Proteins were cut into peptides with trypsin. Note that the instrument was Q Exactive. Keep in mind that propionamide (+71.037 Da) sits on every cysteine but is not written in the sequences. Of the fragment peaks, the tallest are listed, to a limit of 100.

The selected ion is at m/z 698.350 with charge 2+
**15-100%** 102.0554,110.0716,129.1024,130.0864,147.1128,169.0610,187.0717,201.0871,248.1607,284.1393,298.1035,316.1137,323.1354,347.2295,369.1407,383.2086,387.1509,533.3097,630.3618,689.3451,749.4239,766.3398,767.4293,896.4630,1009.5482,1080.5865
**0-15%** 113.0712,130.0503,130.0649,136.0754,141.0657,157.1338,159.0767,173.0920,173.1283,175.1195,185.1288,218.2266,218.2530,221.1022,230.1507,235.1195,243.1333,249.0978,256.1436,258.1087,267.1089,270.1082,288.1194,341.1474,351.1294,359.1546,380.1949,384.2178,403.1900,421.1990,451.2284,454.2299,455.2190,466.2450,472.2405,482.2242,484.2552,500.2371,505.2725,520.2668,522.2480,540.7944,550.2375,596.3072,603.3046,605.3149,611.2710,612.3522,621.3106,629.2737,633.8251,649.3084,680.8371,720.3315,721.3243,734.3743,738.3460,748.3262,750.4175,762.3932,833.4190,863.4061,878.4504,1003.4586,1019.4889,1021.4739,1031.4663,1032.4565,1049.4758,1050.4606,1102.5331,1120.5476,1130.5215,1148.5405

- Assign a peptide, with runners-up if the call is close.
  EGEAIEHPWVTK
Conf.: 99%
Alternatives: n/a

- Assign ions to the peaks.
  y5: 630.3618
y2: 248.1607
b3-H2O: 298.1035
y7: 896.4630
b4-H2O: 369.1407
y1-H2O: 129.1024
y1: 147.1128
b3: 316.1137
b2: 187.0717
internal-PW: 284.1393
a1: 102.0554
y8: 1009.5482
b2-H2O: 169.0610
y1-NH3: 130.0864
y6: 767.4293
y9: 1080.5865
internal-PWV: 383.2086
b4: 387.1509
y3: 347.2295
internal-EA: 201.0871
precursor-H2O^2: 689.3451
imm(H): 110.0716
y4: 533.3097
b7: 766.3398
b7-H2O: 748.3262
internal-GEA: 258.1087
y2-H2O: 230.1507
y9^2: 540.7944
internal-EH: 267.1089
y7-H2O: 878.4504
b10: 1148.5405
b9-H2O: 1031.4663
b5-H2O: 482.2242
internal-PWVT: 484.2552
b9: 1049.4758
internal-AI-CO: 157.1338
y6^2: 384.2178
internal-HP: 235.1195
a2: 159.0767
internal-PW-CO: 256.1436
internal-EHPW: 550.2375
a10: 1120.5476
a7: 738.3460
internal-AI: 185.1288
internal-IEH: 380.1949
internal-AIEH: 451.2284
b10-H2O: 1130.5215
a5: 472.2405
a9: 1021.4739
y8^2: 505.2725
b5: 500.2371
internal-IE: 243.1333
y11^2: 633.8251
y5-H2O: 612.3522
internal-HPW: 421.1990
internal-HPWV: 520.2668
internal-EH-H2O: 249.0978
y10-H2O^2: 596.3072
y10^2: 605.3149
internal-EA-CO: 173.0920
b6-H2O: 611.2710
a3: 288.1194
a4: 359.1546
b6: 629.2737

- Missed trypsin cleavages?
  Missed cleavages: none.